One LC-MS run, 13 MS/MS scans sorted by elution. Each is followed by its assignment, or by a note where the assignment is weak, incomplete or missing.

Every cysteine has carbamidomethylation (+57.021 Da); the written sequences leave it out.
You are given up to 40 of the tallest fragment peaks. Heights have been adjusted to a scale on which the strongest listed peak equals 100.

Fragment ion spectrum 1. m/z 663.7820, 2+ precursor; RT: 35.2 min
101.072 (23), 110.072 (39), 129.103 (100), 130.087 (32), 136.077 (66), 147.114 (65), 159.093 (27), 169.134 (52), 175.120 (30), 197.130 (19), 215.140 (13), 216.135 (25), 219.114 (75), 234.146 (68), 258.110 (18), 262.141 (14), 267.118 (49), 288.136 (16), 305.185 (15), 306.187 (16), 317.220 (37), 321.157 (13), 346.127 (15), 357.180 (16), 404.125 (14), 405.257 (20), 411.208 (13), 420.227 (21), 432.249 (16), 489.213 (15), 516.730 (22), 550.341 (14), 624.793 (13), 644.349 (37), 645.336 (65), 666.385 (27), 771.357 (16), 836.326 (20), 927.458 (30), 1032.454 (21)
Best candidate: YMPVDDESKQD (60%); alternatively other (40%)
Precursor neutral mass: 1325.549 Da
Peak assignments:
836.326 y7
1032.454 y9
516.730 y9^2
267.118 a2
101.072 imm(Q)
136.077 imm(Y)

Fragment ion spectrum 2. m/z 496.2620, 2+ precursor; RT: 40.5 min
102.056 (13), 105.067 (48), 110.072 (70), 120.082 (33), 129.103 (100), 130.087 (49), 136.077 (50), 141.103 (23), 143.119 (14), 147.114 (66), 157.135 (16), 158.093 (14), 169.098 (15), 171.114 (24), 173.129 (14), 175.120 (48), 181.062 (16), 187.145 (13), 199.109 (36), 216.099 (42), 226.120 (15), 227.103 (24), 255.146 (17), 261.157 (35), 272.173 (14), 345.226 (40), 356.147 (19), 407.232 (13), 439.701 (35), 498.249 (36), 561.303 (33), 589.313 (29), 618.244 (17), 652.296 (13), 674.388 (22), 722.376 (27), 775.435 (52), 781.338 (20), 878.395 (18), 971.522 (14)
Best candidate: TPAPDYSIK (90%)
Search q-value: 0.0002
Protein: Peptidase M24 domain-containing protein (CAALFM_C702100WA, A0A1D8PR11)
Protein's organism: Candida albicans
Precursor neutral mass: 990.509 Da
Order taken from the database: T1-P2, P4-I8
Peak assignments:
147.114 y1
722.376 y6
199.109 b2
129.103 y1-H2O
130.087 y1-NH3
171.114 a2
136.077 imm(Y)

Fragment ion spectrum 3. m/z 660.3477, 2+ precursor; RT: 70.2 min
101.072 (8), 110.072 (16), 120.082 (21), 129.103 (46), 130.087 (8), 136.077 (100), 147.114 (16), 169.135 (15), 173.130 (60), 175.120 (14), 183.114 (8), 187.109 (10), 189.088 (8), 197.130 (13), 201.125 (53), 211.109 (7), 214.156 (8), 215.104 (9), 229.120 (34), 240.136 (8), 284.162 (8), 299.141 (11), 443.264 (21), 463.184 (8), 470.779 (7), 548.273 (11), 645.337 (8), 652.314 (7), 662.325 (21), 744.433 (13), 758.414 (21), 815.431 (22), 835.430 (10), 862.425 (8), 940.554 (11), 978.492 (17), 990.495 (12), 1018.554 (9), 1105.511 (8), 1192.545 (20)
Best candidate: EVIYGPLSDAQK (99%)
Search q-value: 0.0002
Protein: 5-demethoxyubiquinone hydroxylase, mitochondrial (COQ7, A0A1D8PN46)
Protein's organism: Candida albicans
Precursor neutral mass: 1318.681 Da
Order taken from the database: E1-V2, P6-L7, S8-Q11
Peak assignments:
147.114 y1
548.273 y5
758.414 y7
815.431 y8
978.492 y9
229.120 b2
129.103 y1-H2O
130.087 y1-NH3
211.109 b2-H2O
201.125 a2
101.072 imm(Q)
136.077 imm(Y)

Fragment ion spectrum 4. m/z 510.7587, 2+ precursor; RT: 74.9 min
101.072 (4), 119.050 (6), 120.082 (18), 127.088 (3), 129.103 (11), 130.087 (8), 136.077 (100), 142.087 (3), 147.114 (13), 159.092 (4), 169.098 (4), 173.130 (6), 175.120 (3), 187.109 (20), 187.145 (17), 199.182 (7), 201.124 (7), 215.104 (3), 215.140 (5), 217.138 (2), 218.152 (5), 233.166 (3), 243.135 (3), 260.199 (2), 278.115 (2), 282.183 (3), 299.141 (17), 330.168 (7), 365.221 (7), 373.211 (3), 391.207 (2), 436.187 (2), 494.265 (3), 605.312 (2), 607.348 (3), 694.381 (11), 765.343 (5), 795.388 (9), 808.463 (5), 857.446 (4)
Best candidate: YYSLEFAK (99%)
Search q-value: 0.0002
Protein: Peroxisomal hydratase-dehydrogenase-epimerase (FOX2, A0A1D8PJ13)
Protein's organism: Candida albicans
Precursor neutral mass: 1019.503 Da
Order taken from the database: none
Peak assignments:
147.114 y1
218.152 y2
365.221 y3
494.265 y4
607.348 y5
694.381 y6
857.446 y7
129.103 y1-H2O
130.087 y1-NH3
201.124 y2-NH3
299.141 a2
215.140 int(LE-CO)
243.135 int(LE)
330.168 int(SLE)
120.082 imm(F)
136.077 imm(Y)

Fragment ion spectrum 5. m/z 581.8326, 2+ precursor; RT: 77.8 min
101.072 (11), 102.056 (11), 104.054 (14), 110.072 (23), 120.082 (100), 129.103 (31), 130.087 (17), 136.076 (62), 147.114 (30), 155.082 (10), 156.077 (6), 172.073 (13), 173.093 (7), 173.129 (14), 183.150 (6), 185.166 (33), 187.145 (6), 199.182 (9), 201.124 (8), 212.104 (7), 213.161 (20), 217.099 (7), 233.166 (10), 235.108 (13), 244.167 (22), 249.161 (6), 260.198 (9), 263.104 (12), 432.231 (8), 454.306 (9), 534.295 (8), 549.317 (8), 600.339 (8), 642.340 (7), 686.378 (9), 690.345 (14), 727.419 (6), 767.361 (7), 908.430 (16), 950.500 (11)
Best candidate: IVFLGDQSVGK (90%)
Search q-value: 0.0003
Protein: Rab family GTPase (CAALFM_CR06520CA, A0A1D8PT80)
Protein's organism: Candida albicans
Precursor neutral mass: 1161.651 Da
Order taken from the database: I1-V2, F3-L4, G5-G10
Peak assignments:
147.114 y1
690.345 y7
950.500 y9
213.161 b2
129.103 y1-H2O
130.087 y1-NH3
185.166 a2
101.072 imm(Q)
120.082 imm(F)

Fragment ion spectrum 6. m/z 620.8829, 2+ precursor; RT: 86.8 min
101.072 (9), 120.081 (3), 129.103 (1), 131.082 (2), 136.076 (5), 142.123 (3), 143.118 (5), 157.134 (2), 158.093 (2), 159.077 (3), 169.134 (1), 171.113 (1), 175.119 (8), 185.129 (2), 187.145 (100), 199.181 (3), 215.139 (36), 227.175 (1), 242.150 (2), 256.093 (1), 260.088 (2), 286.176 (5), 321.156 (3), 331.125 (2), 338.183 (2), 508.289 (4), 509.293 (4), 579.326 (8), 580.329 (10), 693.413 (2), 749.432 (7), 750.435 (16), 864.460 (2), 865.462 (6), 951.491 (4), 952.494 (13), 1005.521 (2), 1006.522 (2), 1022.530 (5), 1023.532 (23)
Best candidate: LITISGEAPLVK (45%); alternatively other (55%)
Precursor neutral mass: 1239.751 Da
Peak assignments:
227.175 b2
129.103 y1-H2O
199.181 a2

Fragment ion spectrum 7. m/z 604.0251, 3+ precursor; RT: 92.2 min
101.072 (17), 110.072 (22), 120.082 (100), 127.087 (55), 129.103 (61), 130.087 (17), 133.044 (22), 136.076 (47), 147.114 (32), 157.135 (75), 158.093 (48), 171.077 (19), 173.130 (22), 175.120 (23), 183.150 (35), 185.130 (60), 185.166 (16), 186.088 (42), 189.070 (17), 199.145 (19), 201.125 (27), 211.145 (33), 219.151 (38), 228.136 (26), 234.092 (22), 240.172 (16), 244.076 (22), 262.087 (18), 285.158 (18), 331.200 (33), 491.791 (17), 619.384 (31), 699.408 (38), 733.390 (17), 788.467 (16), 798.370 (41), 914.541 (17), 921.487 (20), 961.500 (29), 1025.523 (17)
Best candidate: CTVVLPIISKPVVQEK (90%)
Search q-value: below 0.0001
Protein: L-serine ammonia-lyase (CHA1, A0A1D8PGA8)
Protein's organism: Candida albicans
Precursor neutral mass: 1809.053 Da
Order taken from the database: C1-T2, V3-L5, P6-I8, S9-K10, P11-E15
Peak assignments:
147.114 y1
699.408 y6
914.541 y8
619.384 y11^2
262.087 b2
129.103 y1-H2O
130.087 y1-NH3
244.076 b2-H2O
133.044 a1
234.092 a2
101.072 imm(Q)

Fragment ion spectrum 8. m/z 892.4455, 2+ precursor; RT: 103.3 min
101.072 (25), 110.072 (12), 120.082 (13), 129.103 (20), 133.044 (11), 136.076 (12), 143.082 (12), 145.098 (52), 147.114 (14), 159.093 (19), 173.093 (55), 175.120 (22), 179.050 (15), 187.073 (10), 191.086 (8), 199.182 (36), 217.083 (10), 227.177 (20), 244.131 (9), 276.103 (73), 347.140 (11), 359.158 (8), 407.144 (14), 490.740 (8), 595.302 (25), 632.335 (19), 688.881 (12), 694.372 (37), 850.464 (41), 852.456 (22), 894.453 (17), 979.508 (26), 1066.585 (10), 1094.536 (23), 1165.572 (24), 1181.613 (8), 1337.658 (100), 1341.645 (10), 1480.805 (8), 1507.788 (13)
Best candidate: LLSECDTINYSELVK (90%)
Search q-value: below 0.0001
Precursor neutral mass: 1782.876 Da
Order taken from the database: S3-E4, T7-I8, N9-V14
Peak assignments:
147.114 y1
852.456 y7
1066.585 y9
1181.613 y10
1341.645 y11
227.177 b2
129.103 y1-H2O
199.182 a2
133.044 imm(C(cam))
136.076 imm(Y)

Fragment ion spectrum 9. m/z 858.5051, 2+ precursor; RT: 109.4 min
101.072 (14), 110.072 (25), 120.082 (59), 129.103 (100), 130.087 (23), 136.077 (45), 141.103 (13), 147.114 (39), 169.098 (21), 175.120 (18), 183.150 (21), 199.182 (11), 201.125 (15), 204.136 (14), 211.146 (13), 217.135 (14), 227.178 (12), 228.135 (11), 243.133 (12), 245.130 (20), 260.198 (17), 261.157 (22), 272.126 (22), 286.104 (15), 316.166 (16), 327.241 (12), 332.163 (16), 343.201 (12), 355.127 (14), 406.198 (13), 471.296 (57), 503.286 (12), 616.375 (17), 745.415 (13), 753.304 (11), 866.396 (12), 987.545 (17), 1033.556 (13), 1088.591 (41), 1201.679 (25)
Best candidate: KVVIEGYLETLPLNK (90%)
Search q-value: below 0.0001
Protein: Thioesterase domain-containing protein (CAALFM_C205170WA, Q59ZH1)
Protein's organism: Candida albicans
Precursor neutral mass: 1714.996 Da
Order taken from the database: K1-V3, I4-L11, P12-L13
Peak assignments:
147.114 y1
261.157 y2
471.296 y4
327.241 b3
129.103 y1-H2O
130.087 y1-NH3
211.146 b2-NH3
406.198 int(YLE)
136.077 imm(Y)

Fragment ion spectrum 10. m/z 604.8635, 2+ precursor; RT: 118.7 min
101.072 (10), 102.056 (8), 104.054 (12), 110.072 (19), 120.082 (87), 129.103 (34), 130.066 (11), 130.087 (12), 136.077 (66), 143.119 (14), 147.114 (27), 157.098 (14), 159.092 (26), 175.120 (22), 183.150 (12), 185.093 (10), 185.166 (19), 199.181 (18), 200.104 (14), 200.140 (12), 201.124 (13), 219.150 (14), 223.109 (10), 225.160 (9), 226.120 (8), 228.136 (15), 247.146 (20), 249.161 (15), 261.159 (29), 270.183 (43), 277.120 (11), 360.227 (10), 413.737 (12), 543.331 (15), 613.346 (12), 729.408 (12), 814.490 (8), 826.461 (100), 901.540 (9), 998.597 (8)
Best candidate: VGIIPWSPLAR (50%); alternatively VGIIPWSPIAR (50%)
Precursor neutral mass: 1207.712 Da
Peak assignments (best match):
175.120 y1
543.331 y5
729.408 y6
826.461 y7
413.737 y7^2
157.098 b2
270.183 b3
129.103 a2
159.092 imm(W)

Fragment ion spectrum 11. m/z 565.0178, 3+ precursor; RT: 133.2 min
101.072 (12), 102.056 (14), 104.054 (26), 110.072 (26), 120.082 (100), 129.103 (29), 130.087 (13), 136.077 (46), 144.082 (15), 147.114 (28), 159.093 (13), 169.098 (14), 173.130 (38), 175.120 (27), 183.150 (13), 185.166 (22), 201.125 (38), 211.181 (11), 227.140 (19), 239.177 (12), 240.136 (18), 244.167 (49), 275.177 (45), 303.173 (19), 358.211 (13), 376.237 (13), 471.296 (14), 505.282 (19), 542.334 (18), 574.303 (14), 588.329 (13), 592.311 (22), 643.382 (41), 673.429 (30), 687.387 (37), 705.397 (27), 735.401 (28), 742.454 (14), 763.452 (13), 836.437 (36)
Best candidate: LSVSPIPAAALGGSLVLK (60%); alternatively other (40%)
Precursor neutral mass: 1692.032 Da
Peak assignments:
147.114 y1
673.429 y7
201.125 b2
129.103 y1-H2O
130.087 y1-NH3
173.130 a2

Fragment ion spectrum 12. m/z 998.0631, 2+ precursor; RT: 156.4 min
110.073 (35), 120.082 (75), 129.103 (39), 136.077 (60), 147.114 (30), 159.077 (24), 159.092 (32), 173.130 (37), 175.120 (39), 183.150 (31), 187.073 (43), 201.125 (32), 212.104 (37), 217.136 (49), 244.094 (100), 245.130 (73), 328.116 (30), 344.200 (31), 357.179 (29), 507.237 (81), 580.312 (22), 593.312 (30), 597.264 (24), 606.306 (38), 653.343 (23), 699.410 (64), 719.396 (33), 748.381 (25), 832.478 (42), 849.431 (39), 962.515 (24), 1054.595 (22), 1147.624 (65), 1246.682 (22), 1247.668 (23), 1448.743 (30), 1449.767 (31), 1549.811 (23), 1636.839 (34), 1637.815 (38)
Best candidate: NSINNALLTLEIPDLINK (60%); alternatively other (40%)
Precursor neutral mass: 1994.112 Da
Peak assignments:
147.114 y1
699.410 y6
1054.595 b10
129.103 y1-H2O
832.478 y15-NH3^2
597.264 b6-NH3
Probable co-eluting peptide: DAGLSTSDVSEVILVGGMSR, charge 2, m/z 997.00; its peaks: y1 175.120, b2 187.073, b3 244.094, b4 357.179, y5 507.237, y6 606.306, y12 1246.682, y14 1448.743

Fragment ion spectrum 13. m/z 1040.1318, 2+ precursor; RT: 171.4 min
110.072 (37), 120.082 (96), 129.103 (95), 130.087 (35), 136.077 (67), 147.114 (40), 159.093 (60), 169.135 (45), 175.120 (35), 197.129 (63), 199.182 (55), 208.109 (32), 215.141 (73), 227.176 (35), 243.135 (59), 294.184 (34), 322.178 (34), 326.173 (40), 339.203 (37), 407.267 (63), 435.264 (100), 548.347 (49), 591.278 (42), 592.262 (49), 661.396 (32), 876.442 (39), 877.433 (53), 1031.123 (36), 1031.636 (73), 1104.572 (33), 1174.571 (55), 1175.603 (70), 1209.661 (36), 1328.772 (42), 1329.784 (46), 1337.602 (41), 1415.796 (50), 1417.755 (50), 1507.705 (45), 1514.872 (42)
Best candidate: QPIILVSPATTALLSLSNIK (90%)
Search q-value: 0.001
Protein: Cdc73p (CDC73, A0A1D8PCW7)
Protein's organism: Candida albicans
Precursor neutral mass: 2078.249 Da
Order taken from the database: Q1-I3, P8-L14, S15-I19
Peak assignments:
147.114 y1
661.396 y6
1328.772 y13
1415.796 y14
1514.872 y15
339.203 b3
129.103 y1-H2O
130.087 y1-NH3
208.109 b2-H2O
322.178 b3-NH3
435.264 b4-NH3
548.347 b5-NH3
1031.123 precursor-H2O^2
1329.784 y13 isotope

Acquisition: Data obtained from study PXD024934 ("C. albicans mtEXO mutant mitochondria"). Taxon: Candida albicans. Sample conditions: material: isolated mitochondria; extract: FASP trypsin digest. enzyme=trypsin. Mass spectrometer LTQ Orbitrap Elite, fragmentation HCD.